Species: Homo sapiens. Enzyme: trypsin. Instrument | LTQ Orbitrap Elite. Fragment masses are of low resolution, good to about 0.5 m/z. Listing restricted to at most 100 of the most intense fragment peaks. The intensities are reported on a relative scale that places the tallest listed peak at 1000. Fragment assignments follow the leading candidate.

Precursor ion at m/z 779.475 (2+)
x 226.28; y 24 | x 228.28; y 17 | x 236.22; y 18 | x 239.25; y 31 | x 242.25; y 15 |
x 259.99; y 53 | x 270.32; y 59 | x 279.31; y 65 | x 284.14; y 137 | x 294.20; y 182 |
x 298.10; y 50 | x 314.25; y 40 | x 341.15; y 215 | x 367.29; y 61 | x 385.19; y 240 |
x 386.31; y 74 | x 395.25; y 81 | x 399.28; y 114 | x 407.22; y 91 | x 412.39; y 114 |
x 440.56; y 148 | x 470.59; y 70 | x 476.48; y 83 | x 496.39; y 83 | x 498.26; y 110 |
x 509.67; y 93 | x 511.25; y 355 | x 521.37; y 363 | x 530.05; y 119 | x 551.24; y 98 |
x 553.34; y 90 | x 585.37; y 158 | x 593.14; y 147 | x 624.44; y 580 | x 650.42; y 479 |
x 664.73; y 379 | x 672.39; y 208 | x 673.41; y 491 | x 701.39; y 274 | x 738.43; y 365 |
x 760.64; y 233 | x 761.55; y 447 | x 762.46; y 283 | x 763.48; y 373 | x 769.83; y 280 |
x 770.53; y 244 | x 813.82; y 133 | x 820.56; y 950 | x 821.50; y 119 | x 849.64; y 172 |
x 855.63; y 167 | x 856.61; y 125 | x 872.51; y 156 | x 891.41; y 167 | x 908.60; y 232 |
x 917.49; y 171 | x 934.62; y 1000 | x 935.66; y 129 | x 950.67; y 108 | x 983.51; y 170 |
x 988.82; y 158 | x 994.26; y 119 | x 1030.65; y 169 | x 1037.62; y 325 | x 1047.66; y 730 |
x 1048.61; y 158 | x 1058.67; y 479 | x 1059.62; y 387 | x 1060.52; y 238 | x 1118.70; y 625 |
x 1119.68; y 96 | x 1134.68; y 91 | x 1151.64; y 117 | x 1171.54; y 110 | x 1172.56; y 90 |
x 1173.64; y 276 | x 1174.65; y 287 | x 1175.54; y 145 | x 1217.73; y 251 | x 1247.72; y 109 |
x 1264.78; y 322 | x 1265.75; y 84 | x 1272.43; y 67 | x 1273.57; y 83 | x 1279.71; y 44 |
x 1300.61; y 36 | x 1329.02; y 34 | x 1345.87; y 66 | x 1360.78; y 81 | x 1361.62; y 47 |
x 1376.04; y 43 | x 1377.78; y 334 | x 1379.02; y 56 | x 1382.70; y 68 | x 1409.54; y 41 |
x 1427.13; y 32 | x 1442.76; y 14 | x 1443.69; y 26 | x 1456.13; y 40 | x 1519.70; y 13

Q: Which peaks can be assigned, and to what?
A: [(294.20, "y2"), (407.22, "y3"), (521.37, "y4"), (650.42, "y5"), (763.48, "y6"), (820.56, "y7"), (934.62, "y8"), (1047.66, "y9"), (1118.70, "y10"), (1217.73, "y11"), (1345.87, "y12"), (673.41, "y12(2+)"), (341.15, "b3"), (511.25, "b5"), (624.44, "b6"), (738.43, "b7"), (908.60, "b9"), (1037.62, "b10"), (1151.64, "b11"), (1264.78, "b12"), (1377.78, "b13"), (917.49, "y8-NH3"), (1030.65, "y9-NH3"), (1134.68, "b11-NH3"), (1247.72, "b12-NH3"), (1360.78, "b13-NH3"), (412.39, "a4"), (770.53, "precursor-H2O(2+)"), (821.50, "y7 M+1"), (935.66, "y8 M+1"), (1048.61, "y9 M+1"), (1119.68, "y10 M+1"), (1265.75, "b12 M+1"), (1361.62, "b13-NH3 M+1")]

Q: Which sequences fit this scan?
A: IVQVALNGLENILR(+6)
Assignment confidence: secure, 99%
Close rivals: none

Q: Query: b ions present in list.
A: b3, b5, b6, b7, b9, b10, b11, b12 and b13.

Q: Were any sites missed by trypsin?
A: No missed cleavages.

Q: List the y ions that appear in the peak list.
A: y2, y3, y4, y5, y6, y7, y8, y9, y10, y11 and y12.

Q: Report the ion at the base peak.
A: Peak m/z 934.62 -> y8: the last 8 residues (NGLENILR), charge 1+.